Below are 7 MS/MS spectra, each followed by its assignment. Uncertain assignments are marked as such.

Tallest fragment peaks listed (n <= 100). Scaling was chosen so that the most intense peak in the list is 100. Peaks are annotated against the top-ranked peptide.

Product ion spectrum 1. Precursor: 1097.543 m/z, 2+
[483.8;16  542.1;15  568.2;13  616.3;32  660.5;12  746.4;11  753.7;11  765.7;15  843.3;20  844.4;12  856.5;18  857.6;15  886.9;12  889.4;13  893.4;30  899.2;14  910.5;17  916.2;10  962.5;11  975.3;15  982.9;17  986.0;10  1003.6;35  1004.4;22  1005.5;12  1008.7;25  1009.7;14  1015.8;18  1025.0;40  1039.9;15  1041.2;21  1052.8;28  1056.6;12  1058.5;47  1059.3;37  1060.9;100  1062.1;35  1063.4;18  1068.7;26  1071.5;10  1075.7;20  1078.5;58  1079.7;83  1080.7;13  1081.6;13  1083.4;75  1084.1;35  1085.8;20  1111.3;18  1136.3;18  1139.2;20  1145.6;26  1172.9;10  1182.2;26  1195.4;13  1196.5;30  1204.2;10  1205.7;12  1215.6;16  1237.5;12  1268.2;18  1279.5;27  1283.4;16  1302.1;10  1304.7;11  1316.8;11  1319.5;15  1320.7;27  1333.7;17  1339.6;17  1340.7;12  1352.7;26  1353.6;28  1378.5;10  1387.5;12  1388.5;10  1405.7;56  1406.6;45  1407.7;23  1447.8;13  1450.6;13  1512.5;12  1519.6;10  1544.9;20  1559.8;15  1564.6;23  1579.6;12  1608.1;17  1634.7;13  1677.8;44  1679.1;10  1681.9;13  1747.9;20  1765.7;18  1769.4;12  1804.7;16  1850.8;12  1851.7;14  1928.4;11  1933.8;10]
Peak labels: 746.4 is y7, 843.3 is y8 +P, 1058.5 is y11 +GSA, 1195.4 is y12 +H, 1405.7 is y14 +PI, 1681.9 is y16 +FE, 975.3 is y19++ +PGL, 1003.6 is y20++ +G, 660.5 is b7, 1747.9 is b18, 1804.7 is b19 +G, 1333.7 is b14-H2O, 844.4 is y8 M+1, 1059.3 is y11 M+1, 1406.6 is y14 M+1
Interpretation: TSGPGLFEPIHGSAPDIAGQDK
Match confidence: good, 90%
Next best: n/a
Matched intensity: 18%; Cleavages seen: 11 of 21

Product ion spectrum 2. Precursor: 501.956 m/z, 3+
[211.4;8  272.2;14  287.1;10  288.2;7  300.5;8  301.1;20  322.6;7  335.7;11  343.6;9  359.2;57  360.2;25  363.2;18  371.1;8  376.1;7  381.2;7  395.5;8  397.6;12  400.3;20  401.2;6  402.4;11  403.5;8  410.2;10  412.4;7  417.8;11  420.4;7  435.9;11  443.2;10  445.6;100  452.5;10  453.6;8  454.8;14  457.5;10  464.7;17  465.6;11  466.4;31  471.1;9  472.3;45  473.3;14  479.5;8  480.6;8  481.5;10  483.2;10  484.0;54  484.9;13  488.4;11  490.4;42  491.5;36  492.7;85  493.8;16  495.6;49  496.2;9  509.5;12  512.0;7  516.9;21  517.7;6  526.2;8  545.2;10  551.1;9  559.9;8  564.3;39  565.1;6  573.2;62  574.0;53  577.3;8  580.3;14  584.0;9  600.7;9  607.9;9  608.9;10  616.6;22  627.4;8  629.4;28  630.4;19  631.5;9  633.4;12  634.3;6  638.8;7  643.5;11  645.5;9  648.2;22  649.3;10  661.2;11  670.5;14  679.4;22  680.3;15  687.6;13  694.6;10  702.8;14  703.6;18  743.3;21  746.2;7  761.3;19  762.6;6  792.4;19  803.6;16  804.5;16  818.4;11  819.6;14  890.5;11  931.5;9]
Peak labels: 272.2 is y2 +PR, 359.2 is y3 +S, 472.3 is y4 +L, 573.2 is y5 +T, 743.3 is y7 +GI, 648.2 is b6, 761.3 is b7 +I, 381.2 is b7++, 818.4 is b8 +G, 931.5 is b9 +I, 466.4 is b9++, 516.9 is b10++ +T, 564.3 is b11-H2O++, 473.3 is y4 M+1, 649.3 is b6 M+1
Interpretation: KYGAEVIGITLSPR
Match confidence: firm, 99%
Next best: n/a
Matched intensity: 23%; Cleavages seen: 7 of 13

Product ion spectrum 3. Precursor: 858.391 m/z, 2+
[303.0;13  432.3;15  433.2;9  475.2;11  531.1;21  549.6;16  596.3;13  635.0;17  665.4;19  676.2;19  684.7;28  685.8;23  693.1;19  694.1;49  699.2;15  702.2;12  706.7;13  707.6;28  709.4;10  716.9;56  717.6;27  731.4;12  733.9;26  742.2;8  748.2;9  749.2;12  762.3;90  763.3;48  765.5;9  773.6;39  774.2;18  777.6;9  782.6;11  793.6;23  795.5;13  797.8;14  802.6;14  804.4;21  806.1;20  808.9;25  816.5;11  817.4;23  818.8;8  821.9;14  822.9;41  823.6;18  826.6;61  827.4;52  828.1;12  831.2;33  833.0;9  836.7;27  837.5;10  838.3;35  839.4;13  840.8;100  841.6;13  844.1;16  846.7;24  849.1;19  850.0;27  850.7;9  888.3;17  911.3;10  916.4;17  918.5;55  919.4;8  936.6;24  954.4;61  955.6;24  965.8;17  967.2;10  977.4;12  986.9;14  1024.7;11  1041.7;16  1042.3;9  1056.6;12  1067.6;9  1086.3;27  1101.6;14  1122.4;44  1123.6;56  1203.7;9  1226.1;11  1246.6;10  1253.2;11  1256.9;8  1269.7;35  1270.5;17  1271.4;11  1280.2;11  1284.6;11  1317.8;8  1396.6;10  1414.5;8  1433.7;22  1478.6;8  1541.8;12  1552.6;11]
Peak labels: 303.0 is y3 +GAR, 432.3 is y4 +E, 762.3 is y8, 918.5 is y10 +GV, 1122.4 is y12 +GM(+15.99), 1269.7 is y13 +M(+15.99), 716.9 is y14++ +Y, 773.6 is y15++ +L, 954.4 is b9, 1284.6 is b13, 1541.8 is b16 +EGA, 1414.5 is y14-H2O, 763.3 is y8 M+1, 919.4 is y10 M+1, 1270.5 is y13 M+1
Interpretation: GLLYM(+15.99)GM(+15.99)GVSGGEEGAR
Match confidence: firm, 99%
Next best: n/a
Matched intensity: 24%; Cleavages seen: 9 of 16

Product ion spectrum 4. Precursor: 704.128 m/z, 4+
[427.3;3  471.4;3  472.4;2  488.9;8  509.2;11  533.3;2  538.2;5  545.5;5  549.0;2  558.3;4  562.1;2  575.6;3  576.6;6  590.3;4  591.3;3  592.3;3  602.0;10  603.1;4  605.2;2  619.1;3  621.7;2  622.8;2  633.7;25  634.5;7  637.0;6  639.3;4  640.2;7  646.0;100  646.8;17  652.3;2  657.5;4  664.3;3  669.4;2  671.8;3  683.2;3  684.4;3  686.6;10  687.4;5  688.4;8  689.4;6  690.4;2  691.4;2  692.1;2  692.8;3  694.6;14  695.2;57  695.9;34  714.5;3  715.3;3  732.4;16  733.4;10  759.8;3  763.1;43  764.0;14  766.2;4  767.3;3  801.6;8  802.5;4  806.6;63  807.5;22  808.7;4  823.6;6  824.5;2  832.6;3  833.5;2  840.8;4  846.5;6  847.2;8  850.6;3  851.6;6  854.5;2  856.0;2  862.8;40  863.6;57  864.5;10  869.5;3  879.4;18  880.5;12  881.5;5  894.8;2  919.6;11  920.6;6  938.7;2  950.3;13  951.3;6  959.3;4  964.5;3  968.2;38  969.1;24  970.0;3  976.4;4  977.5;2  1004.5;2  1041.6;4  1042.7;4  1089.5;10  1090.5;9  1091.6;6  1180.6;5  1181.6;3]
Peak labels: 763.1 is y13++, 509.2 is y13+++, 806.6 is y14++ +S, 862.8 is y15++ +L, 919.6 is y16++ +I, 968.2 is y17++ +P, 646.0 is y17+++, 732.4 is b6, 879.4 is b7 +F, 976.4 is b8 +P, 488.9 is b8++, 1089.5 is b9 +I, 602.0 is b10++ +L, 733.4 is b6 M+1, 880.5 is b7 M+1, 977.5 is b8 M+1, 1090.5 is b9 M+1
Interpretation: LYNEIVFPILSPNPDTNKDVHFLK
Match confidence: firm, 99%
Next best: n/a
Matched intensity: 42%; Cleavages seen: 6 of 23

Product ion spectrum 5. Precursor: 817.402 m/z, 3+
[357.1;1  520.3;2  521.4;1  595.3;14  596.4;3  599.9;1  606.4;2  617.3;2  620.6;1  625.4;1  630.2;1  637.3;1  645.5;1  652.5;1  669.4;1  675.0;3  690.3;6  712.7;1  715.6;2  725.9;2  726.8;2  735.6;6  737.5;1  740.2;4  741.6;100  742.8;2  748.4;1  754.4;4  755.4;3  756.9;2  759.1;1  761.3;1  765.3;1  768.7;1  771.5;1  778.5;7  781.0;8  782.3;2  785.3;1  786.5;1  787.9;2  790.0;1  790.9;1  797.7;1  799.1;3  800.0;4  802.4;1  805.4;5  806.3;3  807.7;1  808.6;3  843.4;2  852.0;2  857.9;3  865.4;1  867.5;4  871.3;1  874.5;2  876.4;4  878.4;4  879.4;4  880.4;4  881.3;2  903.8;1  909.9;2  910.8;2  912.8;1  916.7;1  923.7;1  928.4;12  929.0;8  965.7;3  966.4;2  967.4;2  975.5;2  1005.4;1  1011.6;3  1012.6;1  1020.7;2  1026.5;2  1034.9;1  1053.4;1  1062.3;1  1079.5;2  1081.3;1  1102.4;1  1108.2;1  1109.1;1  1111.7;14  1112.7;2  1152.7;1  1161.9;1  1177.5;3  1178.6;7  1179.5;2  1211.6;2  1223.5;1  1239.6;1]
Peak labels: 595.3 is y5, 606.4 is y10++, 1111.7 is y19++, 741.6 is y19+++, 876.4 is b8, 928.4 is b16++, 596.4 is y5 M+1
Interpretation: VEPGHLDQLLHPQFEDPSTYK
Match confidence: firm, 99%
Next best: n/a
Matched intensity: 43%; Cleavages seen: 4 of 20

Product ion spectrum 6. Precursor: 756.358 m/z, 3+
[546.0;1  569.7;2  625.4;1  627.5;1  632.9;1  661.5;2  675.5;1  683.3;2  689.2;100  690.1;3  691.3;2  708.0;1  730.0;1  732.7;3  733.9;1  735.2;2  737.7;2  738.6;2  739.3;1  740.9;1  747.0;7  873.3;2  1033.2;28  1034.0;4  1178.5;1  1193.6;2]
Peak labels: 1033.2 is y19++, 689.2 is y19+++, 732.7 is y20+++ +M
Interpretation: AMPNM(+15.99)LMLRPADGNETAGAYK
Match confidence: tentative, 55%
Next best: AMPNMLM(+15.99)LRPADGNETAGAYK (speculative, 30%); none of these (speculative, 15%)
The fragments leave the site open.

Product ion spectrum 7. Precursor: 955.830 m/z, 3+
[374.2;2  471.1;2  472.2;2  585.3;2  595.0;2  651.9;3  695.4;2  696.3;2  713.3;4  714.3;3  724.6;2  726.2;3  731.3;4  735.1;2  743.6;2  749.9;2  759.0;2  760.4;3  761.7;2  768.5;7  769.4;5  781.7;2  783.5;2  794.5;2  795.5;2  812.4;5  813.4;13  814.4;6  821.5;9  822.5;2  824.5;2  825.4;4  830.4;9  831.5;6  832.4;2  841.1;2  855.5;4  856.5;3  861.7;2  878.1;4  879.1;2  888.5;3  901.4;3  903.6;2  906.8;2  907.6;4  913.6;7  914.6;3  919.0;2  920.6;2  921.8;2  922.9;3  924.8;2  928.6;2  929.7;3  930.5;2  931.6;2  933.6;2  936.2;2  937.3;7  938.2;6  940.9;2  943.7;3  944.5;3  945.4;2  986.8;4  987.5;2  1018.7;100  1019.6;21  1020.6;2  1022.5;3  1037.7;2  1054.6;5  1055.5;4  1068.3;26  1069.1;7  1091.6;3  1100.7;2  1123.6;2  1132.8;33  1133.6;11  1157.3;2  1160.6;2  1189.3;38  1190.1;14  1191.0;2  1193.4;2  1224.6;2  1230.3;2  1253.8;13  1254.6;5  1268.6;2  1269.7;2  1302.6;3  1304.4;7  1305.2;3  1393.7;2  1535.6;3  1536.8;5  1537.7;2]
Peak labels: 821.5 is y14++, 878.1 is y15++ +I, 913.6 is y16++ +A, 1018.7 is y18++ +PI, 1068.3 is y19++ +V, 1132.8 is y20++ +E, 1189.3 is y21++ +L, 1253.8 is y22++ +E, 731.3 is b7, 830.4 is b8 +V, 1224.6 is b12, 1269.7 is y11-H2O, 472.2 is b5-NH3, 713.3 is b7-H2O, 813.4 is b8-NH3, 1022.5 is b10-H2O, 814.4 is b8-NH3 M+1, 831.5 is b8 M+1
Interpretation: SGNTELEVPIAIRPTSETVM(+15.99)YPVFAK
Match confidence: good, 90%
Next best: n/a
Matched intensity: 51%; Cleavages seen: 8 of 25

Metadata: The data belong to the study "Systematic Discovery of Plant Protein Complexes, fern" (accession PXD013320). The sample was prepared from Ceratopteris richardii. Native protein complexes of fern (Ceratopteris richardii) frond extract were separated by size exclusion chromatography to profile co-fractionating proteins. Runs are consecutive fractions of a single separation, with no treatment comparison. Proteins were digested with trypsin. Acquisition instrument: Orbitrap Fusion. Fragments were measured at unit resolution, so match them within 0.5 m/z.